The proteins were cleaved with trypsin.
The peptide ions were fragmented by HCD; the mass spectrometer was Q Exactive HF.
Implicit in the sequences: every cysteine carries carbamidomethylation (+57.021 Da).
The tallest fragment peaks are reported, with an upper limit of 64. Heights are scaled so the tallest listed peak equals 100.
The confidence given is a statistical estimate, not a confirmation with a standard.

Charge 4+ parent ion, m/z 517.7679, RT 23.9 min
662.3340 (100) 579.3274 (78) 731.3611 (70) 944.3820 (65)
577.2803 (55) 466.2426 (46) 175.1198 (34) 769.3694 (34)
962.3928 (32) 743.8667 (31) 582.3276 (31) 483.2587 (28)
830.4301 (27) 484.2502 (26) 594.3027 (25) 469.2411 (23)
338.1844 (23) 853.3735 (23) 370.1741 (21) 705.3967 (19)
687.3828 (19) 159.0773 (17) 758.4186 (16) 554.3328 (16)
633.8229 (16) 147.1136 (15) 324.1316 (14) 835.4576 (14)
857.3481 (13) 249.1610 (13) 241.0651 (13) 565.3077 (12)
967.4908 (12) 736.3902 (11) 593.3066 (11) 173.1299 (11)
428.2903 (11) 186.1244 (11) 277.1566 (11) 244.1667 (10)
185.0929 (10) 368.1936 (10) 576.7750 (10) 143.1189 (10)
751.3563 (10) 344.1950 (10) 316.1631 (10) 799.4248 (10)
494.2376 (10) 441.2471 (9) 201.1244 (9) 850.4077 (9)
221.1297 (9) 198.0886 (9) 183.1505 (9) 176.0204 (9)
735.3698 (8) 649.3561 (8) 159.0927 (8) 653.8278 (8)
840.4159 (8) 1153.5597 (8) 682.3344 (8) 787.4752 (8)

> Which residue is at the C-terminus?
R, arginine.

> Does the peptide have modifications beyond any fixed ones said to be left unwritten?
No, nothing to report.

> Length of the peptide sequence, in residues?
Residue count: 18.

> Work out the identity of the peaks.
{"175.1198": "y1 +R", "338.1844": "y2 +Y", "466.2426": "y3 +Q", "594.3027": "y4 +Q", "731.3611": "y5 +H", "830.4301": "y6 +V", "967.4908": "y7 +H", "484.2502": "y7++", "1153.5597": "y9 +GE", "577.2803": "y9++", "633.8229": "y10++ +L", "662.3340": "y11++ +G", "743.8667": "y12++ +Y", "483.2587": "b5", "582.3276": "b6 +V", "653.8278": "y11-NH3++", "183.1505": "a2", "554.3328": "a6", "159.0773": "internal SA", "185.0929": "internal PS", "324.1316": "internal GEH", "370.1741": "internal PSAN", "469.2411": "internal PSANV"}

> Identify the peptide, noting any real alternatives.
  LPSANVYGLGEHVHQQYR (confidence 99%)

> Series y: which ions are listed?
y1, y2, y3, y4, y5, y6, y7, y9, y10, y11 and y12.

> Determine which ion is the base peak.
m/z 662.3340 is y11++: the last 11 residues (GLGEHVHQQYR), charge 2+.

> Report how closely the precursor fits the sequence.
The calculated m/z comes out at 517.7644, for an error of +6.7 ppm.

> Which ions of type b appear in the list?
b5 and b6.